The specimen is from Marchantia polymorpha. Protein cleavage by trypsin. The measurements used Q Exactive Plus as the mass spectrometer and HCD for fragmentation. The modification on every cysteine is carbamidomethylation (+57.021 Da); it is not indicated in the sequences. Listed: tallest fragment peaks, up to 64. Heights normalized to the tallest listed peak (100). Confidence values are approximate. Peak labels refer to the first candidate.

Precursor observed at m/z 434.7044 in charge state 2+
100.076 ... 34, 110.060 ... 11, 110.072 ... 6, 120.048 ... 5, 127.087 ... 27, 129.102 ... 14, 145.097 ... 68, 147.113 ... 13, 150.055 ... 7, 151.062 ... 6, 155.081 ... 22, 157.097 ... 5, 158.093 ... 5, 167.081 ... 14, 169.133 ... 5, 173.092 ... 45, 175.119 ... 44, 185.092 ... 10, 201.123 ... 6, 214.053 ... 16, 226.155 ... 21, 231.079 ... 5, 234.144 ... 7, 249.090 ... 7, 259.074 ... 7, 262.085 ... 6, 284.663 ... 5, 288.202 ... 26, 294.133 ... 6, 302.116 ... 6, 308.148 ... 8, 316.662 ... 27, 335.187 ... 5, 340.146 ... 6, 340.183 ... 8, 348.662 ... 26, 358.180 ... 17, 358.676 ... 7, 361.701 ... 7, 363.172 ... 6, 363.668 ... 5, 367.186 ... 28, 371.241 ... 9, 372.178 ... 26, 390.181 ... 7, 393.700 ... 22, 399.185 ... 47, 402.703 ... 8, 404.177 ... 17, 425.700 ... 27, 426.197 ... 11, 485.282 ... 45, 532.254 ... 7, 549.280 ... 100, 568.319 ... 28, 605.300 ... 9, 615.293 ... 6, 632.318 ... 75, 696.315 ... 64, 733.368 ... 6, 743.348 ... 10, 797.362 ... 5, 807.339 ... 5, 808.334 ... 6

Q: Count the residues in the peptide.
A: 7 residues.

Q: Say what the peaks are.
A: {"145.097": "a2", "155.081": "b2-18", "158.093": "y1-17", "173.092": "b2", "175.119": "y1", "231.079": "int TM(+15.99)-18", "249.090": "int TM(+15.99)", "262.085": "int M(+15.99)N", "288.202": "y2", "302.116": "b3-18", "316.662": "y5-64^2", "340.146": "y5-17^2", "348.662": "y5^2", "367.186": "y6-64^2", "371.241": "y3-64", "390.181": "y6-18^2", "399.185": "y6^2", "402.703": "precursor-64^2", "425.700": "precursor-18^2", "485.282": "y4-64", "532.254": "y4-17", "549.280": "y4", "632.318": "y5-64", "696.315": "y5", "733.368": "y6-64", "797.362": "y6"}

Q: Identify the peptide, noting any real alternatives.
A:
* ATM(+15.99)NM(+15.99)LR	99%

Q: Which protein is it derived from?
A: Ribosomal protein L30 ferredoxin-like fold domain-containing protein (AXG93_4492s1460, A0A176W789), residues 125 to 131.

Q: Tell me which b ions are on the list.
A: b2.

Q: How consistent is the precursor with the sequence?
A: With a calculated m/z of 434.7044, the error comes to 0.0 ppm.